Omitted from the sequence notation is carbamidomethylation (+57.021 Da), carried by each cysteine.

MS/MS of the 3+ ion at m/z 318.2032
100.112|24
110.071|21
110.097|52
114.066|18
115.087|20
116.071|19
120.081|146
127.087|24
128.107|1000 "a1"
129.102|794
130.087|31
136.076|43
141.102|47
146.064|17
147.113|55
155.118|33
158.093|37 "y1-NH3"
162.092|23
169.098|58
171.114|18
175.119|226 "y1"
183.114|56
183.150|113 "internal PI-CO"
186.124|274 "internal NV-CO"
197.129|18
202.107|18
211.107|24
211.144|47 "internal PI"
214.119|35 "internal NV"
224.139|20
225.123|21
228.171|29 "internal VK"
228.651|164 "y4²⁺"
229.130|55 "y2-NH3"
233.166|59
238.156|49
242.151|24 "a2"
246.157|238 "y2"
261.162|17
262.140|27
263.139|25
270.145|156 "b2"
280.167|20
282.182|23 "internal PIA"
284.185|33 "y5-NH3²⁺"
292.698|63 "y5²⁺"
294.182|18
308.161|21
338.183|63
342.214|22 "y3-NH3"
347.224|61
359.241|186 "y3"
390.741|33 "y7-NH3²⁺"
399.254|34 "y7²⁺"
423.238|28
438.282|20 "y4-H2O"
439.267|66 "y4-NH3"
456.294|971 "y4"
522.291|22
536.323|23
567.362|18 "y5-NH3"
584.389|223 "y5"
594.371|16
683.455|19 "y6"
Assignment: (+42.01)-LNVKPIAR (confidence 90%)
Chemical formula: C43H77N13O11; Precursor mass error: +1.3 ppm; Share of listed intensity explained: 67%; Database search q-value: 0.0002; Precursor neutral mass: 951.588 Da; Order not fixed by the main ion series: none

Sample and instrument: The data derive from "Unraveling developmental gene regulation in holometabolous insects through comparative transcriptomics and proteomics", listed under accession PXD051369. Sample source (organism): Bombyx mori. The sample: material: whole animal; time: pupa, day 3 post-pupation; stage: pupa. Proteins were proteolysed with trypsin. Fragmentation was carried out by HCD, with Orbitrap Exploris 480 as the instrument.